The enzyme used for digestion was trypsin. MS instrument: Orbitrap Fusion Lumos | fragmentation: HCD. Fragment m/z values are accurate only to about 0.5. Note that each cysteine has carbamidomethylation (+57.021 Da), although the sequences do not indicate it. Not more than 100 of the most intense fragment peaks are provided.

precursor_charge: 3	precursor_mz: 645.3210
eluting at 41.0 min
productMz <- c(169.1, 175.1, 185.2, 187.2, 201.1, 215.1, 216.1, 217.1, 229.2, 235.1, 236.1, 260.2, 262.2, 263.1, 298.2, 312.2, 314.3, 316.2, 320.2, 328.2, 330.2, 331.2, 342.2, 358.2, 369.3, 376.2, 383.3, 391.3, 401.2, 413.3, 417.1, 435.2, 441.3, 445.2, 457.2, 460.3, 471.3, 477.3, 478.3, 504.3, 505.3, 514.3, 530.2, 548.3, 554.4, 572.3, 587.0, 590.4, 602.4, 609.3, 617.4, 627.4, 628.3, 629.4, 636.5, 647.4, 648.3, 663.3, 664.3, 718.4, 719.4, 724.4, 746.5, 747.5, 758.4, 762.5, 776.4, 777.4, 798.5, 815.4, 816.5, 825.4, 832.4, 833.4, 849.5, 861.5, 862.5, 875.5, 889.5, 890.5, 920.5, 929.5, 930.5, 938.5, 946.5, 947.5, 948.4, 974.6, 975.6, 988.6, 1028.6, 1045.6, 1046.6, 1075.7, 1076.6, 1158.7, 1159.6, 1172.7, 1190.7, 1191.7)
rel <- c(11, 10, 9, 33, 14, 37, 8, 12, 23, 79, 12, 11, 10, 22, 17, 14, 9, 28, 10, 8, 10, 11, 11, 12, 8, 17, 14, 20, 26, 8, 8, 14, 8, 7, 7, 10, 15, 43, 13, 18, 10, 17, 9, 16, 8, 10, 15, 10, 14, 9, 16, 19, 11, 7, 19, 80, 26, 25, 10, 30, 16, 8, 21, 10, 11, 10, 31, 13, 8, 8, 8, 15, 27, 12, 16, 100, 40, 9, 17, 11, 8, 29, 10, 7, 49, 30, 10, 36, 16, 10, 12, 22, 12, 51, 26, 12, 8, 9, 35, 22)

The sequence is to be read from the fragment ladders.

In neutral form, the 3+ precursor at m/z 645.3210 has a mass of 1932.941 Da.

In the y series, reading runs from the C-terminus and begins at water plus a proton (19.018):
y2 262.2: +243.2 = a gap that fits D + K/Q, or E + N, or G + W, or R + S (order open)
y3 376.2: +114.0 = N
y4 477.3: +101.1 = T
y5 590.4: +113.1 = L/I
y6 647.4: +57.0 = G
y7 718.4: +71.0 = A
y8 832.4: +114.0 = N
y9 946.5: +114.1 = N
y10 1045.6: +99.1 = V
y11 1158.7: +113.1 = L/I
Mass difference, last y ion to MH+: 775.2 = a gap (residues unknown)

b series, N-terminal residue first, counted from a proton (1.007):
b2 263.1: +262.1 = a gap that fits D + F, or D + M(+15.99), or M + M, or V + Y (order open)
b3 320.2: +57.1 = G
b4 435.2: +115.0 = D
b5 548.3: +113.1 = L/I
b6 663.3: +115.0 = D
b7 776.4: +113.1 = L/I
b8 889.5: +113.1 = L/I
b9 988.6: +99.1 = V

Result: {262.1}GDLDLLVNNAGLTN{243.2}, incomplete where a mass is shown. Leu and Ile weigh the same, so both are written L.

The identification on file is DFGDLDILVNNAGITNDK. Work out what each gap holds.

262.1 Da is DF, whose residues add up to 262.095.
243.2 Da is DK, whose residues add up to 243.122.
Calculated mass 1932.943 Da; observed 1932.941 Da.

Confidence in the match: 99%
Labelled peaks:
- y2, 262.2
- y3, 376.2
- y4, 477.3
- y5, 590.4
- y6, 647.4
- y7, 718.4
- y8, 832.4
- y9, 946.5
- y10, 1045.6
- y11, 1158.7
- y12++, 636.5
- b2, 263.1
- b3, 320.2
- b4, 435.2
- b5, 548.3
- b6, 663.3
- b7, 776.4
- b8, 889.5
- b8++, 445.2
- b9, 988.6
- y3-H2O, 358.2
- y4-NH3, 460.3
- y5-H2O, 572.3
- y8-NH3, 815.4
- b4-H2O, 417.1
- b7-H2O, 758.4
- a2, 235.1
- a8, 861.5
- y4 isotope, 478.3
- y6 isotope, 648.3
- b6 isotope, 664.3
- y7 isotope, 719.4
- b7 isotope, 777.4
- y8 isotope, 833.4
- b8 isotope, 890.5
- y9 isotope, 947.5
- y10 isotope, 1046.6
- y11 isotope, 1159.6